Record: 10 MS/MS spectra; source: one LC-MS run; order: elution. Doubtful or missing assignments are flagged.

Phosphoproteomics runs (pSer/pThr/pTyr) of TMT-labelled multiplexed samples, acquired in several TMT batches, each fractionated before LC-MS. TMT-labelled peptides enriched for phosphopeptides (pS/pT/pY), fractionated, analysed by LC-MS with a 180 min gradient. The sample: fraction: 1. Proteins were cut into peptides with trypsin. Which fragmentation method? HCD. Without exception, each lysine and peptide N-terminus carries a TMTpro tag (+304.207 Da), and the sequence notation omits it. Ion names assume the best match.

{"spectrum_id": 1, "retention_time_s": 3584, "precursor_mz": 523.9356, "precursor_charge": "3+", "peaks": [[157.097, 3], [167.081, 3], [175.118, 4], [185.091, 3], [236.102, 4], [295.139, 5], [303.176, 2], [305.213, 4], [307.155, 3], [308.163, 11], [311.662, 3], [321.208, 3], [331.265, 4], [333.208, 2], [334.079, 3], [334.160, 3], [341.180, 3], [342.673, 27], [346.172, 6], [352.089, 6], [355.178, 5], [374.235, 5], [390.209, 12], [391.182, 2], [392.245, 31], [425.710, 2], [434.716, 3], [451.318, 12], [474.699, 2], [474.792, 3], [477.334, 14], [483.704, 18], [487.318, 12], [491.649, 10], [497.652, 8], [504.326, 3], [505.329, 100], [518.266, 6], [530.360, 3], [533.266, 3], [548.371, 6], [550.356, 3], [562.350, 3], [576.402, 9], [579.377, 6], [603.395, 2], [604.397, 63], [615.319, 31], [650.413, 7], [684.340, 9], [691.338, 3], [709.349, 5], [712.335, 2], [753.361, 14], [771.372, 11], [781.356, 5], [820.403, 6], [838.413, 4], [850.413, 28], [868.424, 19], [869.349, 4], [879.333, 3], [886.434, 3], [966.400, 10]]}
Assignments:
175.118 → y1 +R
303.176 → y2 +Q
390.209 → y3 +S
518.266 → y4 +Q
615.319 → y5 +P
308.163 → y5^2
869.349 → y7 +SS(ph)
966.400 → y8 +P
483.704 → y8^2
392.245 → b1 +S
505.329 → b2 +I
604.397 → b3 +V
684.340 → y6-H3PO4
342.673 → y6-H3PO4^2
771.372 → y7-H3PO4
868.424 → y8-H3PO4
434.716 → y8-H3PO4^2
474.699 → y8-H2O^2
487.318 → b2-H2O
477.334 → a2
576.402 → a3
157.097 → int PS-CO
167.081 → int PS-H2O
185.091 → int PS
334.079 → int PSS(ph)-H2O
352.089 → int PSS(ph)
305.213 → intact tag
Top candidate: SIVPSS(ph)PQSQR, probability 98%

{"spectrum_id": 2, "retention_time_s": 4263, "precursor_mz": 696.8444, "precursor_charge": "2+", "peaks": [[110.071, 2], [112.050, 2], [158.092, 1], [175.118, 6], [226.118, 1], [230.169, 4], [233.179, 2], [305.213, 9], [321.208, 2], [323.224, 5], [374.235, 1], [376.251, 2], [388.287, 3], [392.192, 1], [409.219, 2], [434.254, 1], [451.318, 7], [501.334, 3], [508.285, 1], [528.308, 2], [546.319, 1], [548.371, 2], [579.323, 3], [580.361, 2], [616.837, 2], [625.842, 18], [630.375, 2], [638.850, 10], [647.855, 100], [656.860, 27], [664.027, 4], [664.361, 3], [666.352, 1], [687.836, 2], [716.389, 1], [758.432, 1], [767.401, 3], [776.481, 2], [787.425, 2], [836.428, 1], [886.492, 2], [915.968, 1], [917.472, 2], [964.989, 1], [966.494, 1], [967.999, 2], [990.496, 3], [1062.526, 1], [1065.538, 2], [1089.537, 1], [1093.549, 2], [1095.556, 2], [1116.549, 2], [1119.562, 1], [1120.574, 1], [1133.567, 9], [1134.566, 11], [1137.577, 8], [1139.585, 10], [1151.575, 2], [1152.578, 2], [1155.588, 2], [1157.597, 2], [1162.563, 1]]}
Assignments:
175.118 → y1 +R
409.219 → y3 +SF
508.285 → y4 +V
579.323 → y5 +A
666.352 → y6 +S
767.401 → y7 +T
158.092 → y1-NH3
392.192 → y3-NH3
836.428 → y8-H3PO4
528.308 → b3-H3PO4
716.389 → b5-H3PO4
787.425 → b6-H3PO4
886.492 → b7-H3PO4
647.855 → parent-H3PO4^2
687.836 → parent-H2O^2
305.213 → intact tag
Top candidate: PGS(ph)TSAVSFR, probability 90%; alternatively PGST(ph)SAVSFR, probability 5%
Too few site-determining ions to place the modification firmly.

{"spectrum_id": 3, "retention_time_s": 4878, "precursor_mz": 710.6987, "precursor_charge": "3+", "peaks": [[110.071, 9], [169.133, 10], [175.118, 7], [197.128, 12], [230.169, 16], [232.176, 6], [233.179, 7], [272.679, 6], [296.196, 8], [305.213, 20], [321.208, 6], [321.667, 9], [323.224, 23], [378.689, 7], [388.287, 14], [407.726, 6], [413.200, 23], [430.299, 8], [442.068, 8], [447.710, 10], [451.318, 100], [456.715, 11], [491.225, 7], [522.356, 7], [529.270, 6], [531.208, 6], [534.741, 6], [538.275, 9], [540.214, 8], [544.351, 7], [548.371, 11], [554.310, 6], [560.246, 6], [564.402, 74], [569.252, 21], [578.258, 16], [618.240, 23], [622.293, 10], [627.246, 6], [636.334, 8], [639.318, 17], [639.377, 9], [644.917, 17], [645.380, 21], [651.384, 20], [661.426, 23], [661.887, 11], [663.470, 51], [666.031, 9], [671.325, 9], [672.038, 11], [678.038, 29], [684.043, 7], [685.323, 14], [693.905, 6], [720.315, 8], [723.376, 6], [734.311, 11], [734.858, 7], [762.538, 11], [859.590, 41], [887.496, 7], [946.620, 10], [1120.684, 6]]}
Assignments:
451.318 → y1 +K
564.402 → y2 +L
663.470 → y3 +V
762.538 → y4 +V
859.590 → y5 +P
430.299 → y5^2
946.620 → y6 +S
1120.684 → y8 +SS
321.667 → b2^2 +RT(ph)
378.689 → b3^2 +N
734.311 → b10^2
544.351 → b2-H3PO4
272.679 → b2-H3PO4^2
413.200 → b4-H3PO4^2
456.715 → b5-H3PO4^2
540.214 → b6-H2O^2
627.246 → b8-H2O^2
685.323 → b10-H3PO4^2
734.858 → b11-H3PO4^2
678.038 → parent-H3PO4^3
169.133 → int PV-CO
197.128 → int PV
296.196 → int PVV
305.213 → intact tag
Top candidate: RT(ph)NS(ph)SSSSPVVLK, probability 95%

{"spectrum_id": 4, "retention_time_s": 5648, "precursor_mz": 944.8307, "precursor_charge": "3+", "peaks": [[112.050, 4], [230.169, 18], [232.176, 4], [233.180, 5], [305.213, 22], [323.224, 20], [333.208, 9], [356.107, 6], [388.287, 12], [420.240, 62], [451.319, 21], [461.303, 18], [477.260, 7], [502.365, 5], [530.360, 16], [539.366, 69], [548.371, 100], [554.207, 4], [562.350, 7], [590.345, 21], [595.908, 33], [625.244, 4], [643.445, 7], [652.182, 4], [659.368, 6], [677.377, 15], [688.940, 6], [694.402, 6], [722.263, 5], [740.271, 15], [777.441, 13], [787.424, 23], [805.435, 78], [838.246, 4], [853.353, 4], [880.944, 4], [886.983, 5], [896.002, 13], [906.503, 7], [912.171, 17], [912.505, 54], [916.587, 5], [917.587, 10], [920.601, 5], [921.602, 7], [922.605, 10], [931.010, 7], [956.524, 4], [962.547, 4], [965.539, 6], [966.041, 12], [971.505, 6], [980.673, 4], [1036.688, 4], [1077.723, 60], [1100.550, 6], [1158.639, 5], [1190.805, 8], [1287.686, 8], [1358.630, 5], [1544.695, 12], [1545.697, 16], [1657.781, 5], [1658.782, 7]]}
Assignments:
451.319 → y1 +K
548.371 → y2 +P
980.673 → y3 +K
1077.723 → y4 +P
539.366 → y4^2
1190.805 → y5 +I
595.908 → y5^2
688.940 → y7^2 +AD
420.240 → b1 +N(deam)
477.260 → b2 +G
590.345 → b3 +L
530.360 → y2-H2O
965.539 → y12-H2O^2
659.368 → b4-H3PO4
787.424 → b5-H3PO4
971.505 → b7-H3PO4
1100.550 → b8-H3PO4
1358.630 → b10-H3PO4
1544.695 → b12-H3PO4
1657.781 → b13-H3PO4
562.350 → a3
912.171 → parent-H3PO4^3
643.445 → int IPK
305.213 → intact tag
912.505 → parent-H3PO4^3 13C
966.041 → y12-H2O^2 13C
1545.697 → b12-H3PO4 13C
1658.782 → b13-H3PO4 13C
Top candidate: N(deam)GLS(ph)QPSEEEADIPKPK, probability 65%; alternatively anything else, probability 35%

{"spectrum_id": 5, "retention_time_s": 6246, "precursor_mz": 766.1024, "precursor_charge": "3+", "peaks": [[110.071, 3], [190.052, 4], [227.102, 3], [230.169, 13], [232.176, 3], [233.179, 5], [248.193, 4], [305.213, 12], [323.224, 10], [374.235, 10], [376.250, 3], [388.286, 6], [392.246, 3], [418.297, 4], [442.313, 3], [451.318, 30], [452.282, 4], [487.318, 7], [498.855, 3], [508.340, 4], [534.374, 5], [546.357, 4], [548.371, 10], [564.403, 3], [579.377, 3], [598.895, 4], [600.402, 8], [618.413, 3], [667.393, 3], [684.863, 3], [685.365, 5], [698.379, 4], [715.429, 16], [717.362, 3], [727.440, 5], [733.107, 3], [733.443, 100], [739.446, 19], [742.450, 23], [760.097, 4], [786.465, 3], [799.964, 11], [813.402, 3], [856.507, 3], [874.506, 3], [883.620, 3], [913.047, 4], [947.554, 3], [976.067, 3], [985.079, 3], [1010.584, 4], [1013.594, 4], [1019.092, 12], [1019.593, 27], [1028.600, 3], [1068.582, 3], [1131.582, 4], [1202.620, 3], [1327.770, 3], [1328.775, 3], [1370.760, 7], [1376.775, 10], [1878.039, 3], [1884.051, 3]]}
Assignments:
451.318 → y1 +K
883.620 → y2 +K
442.313 → y2^2
498.855 → y3^2 +I
534.374 → y4^2 +A
598.895 → y5^2 +E
742.450 → y8^2 +ASE
799.964 → y9^2 +D
856.507 → y10^2 +L
913.047 → y11^2 +L
698.379 → b3 +S(ph)LL
813.402 → b4 +D
487.318 → b2-H3PO4
600.402 → b3-H3PO4
715.429 → b4-H3PO4
786.465 → b5-H3PO4
1131.582 → b8-H3PO4
1202.620 → b9-H3PO4
874.506 → b11-H3PO4^2
733.443 → parent-H3PO4^3
760.097 → parent-H2O^3
305.213 → intact tag
Top candidate: S(ph)LLDASEEAIKK, probability 95%

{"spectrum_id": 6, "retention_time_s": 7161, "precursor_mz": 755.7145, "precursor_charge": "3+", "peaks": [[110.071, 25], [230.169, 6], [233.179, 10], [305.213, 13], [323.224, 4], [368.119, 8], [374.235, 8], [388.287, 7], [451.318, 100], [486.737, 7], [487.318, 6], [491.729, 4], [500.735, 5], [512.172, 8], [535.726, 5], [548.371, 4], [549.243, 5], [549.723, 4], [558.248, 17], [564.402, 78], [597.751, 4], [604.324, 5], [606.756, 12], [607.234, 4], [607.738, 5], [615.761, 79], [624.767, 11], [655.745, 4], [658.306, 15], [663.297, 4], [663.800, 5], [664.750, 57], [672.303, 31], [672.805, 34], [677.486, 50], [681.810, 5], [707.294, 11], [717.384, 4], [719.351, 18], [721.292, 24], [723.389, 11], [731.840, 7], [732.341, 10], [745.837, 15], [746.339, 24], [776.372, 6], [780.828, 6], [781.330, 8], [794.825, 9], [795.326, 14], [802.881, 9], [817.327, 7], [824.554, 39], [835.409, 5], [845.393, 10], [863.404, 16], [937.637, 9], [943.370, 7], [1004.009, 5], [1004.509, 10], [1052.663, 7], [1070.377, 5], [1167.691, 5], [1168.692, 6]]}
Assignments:
451.318 → y1 +K
564.402 → y2 +I
677.486 → y3 +L
824.554 → y4 +F
937.637 → y5 +L
1052.663 → y6 +D
1167.691 → y7 +D
817.327 → b4
549.723 → b7^2 +GSH
607.234 → b8^2 +D
664.750 → b9^2 +D
721.292 → b10^2 +L
794.825 → b11^2 +F
604.324 → b3-H3PO4
719.351 → b4-H3PO4
776.372 → b5-H3PO4
863.404 → b6-H3PO4
943.370 → b6-H2O
500.735 → b7-H3PO4^2
558.248 → b8-H3PO4^2
615.761 → b9-H3PO4^2
655.745 → b9-H2O^2
672.303 → b10-H3PO4^2
745.837 → b11-H3PO4^2
368.119 → int HDD
110.071 → imm(H)
305.213 → intact tag
607.738 → b8^2 13C
672.805 → b10-H3PO4^2 13C
746.339 → b11-H3PO4^2 13C
795.326 → b11^2 13C
1168.692 → y7 13C
Top candidate: S(ph)TEDGSHDDLFLIK, probability 95%

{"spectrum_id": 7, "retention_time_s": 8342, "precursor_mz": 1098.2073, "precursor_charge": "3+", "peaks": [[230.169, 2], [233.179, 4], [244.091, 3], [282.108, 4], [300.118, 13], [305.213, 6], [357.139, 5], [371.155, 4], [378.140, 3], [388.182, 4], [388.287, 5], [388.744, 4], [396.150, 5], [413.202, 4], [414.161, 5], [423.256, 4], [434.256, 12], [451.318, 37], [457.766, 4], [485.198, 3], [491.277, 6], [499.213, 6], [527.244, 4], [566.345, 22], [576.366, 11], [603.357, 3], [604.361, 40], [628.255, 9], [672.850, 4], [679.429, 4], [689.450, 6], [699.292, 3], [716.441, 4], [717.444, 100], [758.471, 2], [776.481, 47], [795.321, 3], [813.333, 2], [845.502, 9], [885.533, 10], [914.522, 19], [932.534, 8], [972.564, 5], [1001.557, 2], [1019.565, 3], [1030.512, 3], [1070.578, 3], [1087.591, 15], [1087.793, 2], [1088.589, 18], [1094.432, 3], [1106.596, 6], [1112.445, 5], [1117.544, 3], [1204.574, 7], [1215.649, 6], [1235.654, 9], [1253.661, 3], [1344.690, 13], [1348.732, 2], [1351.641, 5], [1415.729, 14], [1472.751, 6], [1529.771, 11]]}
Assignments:
451.318 → y1 +K
566.345 → y2 +D
679.429 → y3 +L
776.481 → y4 +P
388.744 → y4^2
1030.512 → y6 +SS(ph)
1117.544 → y7 +S
1204.574 → y8 +S
1351.641 → y9 +F
434.256 → b1 +E
491.277 → b2 +G
604.361 → b3 +L
717.444 → b4 +L
885.533 → b6 +PA
972.564 → b7 +S
1087.591 → b8 +D
1215.649 → b9 +Q
1344.690 → b10 +E
1415.729 → b11 +A
1472.751 → b12 +G
1529.771 → b13 +G
758.471 → y4-H2O
845.502 → y5-H3PO4
423.256 → y5-H3PO4^2
932.534 → y6-H3PO4
1019.565 → y7-H3PO4
1106.596 → y8-H3PO4
1253.661 → y9-H3PO4
576.366 → a3
689.450 → a4
244.091 → int DQ
282.108 → int PSD-H2O
300.118 → int PSD
357.139 → int GPSD
371.155 → int PASD
378.140 → int S(ph)PL
413.202 → int PSDI
499.213 → int PASDQ
628.255 → int PASDQE
305.213 → intact tag
1088.589 → b8 13C
Top candidate: EGLLPASDQEAGGPSDIFSSSS(ph)PLDK, probability 98%

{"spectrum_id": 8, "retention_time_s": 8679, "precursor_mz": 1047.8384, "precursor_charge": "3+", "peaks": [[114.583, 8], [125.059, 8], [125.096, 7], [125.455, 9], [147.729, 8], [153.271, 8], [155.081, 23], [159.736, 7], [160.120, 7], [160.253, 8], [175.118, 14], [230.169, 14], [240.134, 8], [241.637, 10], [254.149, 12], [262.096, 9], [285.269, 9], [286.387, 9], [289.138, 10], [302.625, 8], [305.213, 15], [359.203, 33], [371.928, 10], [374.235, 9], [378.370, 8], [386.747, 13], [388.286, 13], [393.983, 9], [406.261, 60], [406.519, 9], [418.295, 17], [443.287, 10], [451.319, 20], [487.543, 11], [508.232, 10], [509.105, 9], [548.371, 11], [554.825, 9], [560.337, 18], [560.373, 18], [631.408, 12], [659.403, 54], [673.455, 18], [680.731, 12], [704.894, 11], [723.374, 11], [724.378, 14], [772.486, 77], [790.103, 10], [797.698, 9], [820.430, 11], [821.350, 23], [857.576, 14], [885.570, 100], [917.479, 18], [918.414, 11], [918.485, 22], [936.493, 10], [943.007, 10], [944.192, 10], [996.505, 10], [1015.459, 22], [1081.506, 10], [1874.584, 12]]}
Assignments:
175.118 → y1 +R
359.203 → y3 +PS
821.350 → y7
918.414 → y8 +P
1015.459 → y9 +P
508.232 → y9^2
406.261 → b1 +T
560.337 → b3 +PG
659.403 → b4 +V
772.486 → b5 +L
885.570 → b6 +L
723.374 → y7-H3PO4
820.430 → y8-H3PO4
917.479 → y9-H3PO4
631.408 → a4
857.576 → a6
155.081 → int PG
254.149 → int PGV
305.213 → intact tag
Top candidate: TPGVLLPGVGGPSAFGM(ox)TS(ph)PPPPTS(ph)PSR, probability 70%; alternatively TPGVLLPGVGGPSAFGM(ox)TS(ph)PPPPT(ph)SPSR, probability 5%; alternatively TPGVLLPGVGGPS(ph)AFGM(ox)TSPPPPTS(ph)PSR, probability 5%; alternatively TPGVLLPGVGGPSAFGM(ox)T(ph)SPPPPTS(ph)PSR, probability 5%
Too few site-determining ions to place the modification firmly.

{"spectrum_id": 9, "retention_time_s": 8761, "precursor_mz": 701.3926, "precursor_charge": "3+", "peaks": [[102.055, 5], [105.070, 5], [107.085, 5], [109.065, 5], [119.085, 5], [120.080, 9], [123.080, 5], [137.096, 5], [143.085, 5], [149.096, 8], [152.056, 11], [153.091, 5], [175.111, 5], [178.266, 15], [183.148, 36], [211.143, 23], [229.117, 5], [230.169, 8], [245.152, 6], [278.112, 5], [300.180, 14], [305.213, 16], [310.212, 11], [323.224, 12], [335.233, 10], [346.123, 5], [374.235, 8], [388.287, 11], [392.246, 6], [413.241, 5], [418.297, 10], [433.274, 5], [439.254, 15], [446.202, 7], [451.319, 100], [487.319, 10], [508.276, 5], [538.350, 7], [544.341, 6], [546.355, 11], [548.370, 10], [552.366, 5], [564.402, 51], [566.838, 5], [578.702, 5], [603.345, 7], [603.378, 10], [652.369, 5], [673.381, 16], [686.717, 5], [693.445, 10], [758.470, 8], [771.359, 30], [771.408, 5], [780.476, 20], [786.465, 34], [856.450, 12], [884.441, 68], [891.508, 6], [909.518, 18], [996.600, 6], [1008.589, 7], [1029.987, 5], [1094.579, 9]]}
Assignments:
451.319 → y1 +K
564.402 → y2 +I
693.445 → y3 +E
780.476 → y4 +S
909.518 → y5 +E
1008.589 → y6 +V
771.359 → b4
884.441 → b5 +I
1094.579 → b7 +PI
891.508 → y5-H2O
487.319 → b2-H3PO4
544.341 → b3-H3PO4
673.381 → b4-H3PO4
786.465 → b5-H3PO4
996.600 → b7-H3PO4
856.450 → a5
183.148 → int IP-CO
211.143 → int IP
229.117 → int VE
310.212 → int PIV
346.123 → int ESE
413.241 → int LGEI
439.254 → int PIVE
102.055 → imm(E)
305.213 → intact tag
Top candidate: S(ph)LGEIPIVESEIK, probability 65%; alternatively anything else, probability 35%

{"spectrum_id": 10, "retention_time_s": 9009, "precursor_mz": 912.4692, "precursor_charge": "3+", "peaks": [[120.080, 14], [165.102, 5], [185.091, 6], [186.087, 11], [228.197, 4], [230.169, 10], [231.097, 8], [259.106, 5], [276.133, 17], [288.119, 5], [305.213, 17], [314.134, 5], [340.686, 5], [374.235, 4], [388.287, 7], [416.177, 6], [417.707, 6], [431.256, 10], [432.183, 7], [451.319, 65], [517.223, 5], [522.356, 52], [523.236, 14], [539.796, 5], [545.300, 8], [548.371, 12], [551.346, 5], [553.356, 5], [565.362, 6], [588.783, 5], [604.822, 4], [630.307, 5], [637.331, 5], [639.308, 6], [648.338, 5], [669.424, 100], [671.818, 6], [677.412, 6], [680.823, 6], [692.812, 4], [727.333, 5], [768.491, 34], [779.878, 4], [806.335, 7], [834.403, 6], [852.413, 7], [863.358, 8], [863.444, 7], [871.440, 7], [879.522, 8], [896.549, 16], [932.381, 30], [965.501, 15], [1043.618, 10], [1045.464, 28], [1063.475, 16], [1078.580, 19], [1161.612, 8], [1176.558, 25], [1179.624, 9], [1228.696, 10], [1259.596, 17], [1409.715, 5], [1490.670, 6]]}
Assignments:
451.319 → y1 +K
522.356 → y2 +A
669.424 → y3 +F
768.491 → y4 +V
896.549 → y5 +Q
1043.618 → y6 +F
1228.696 → y8 +GQ
806.335 → b4
863.358 → b5 +G
1063.475 → b7 +SL
1176.558 → b8 +L
879.522 → y5-NH3
431.256 → b2-H3PO4
545.300 → b3-H3PO4
852.413 → b6-H3PO4
932.381 → b6-H2O
965.501 → b7-H3PO4
1045.464 → b7-H2O
1078.580 → b8-H3PO4
1179.624 → b9-H3PO4
1259.596 → b9-H2O
1409.715 → b11-H3PO4
1490.670 → b11-NH3
186.087 → int GQ
231.097 → int TE
276.133 → int QF
288.119 → int TEG
416.177 → int TEGQ
120.080 → imm(F)
305.213 → intact tag
Top candidate: GS(ph)NYGSLLTTEGQFQVFAK, probability 95%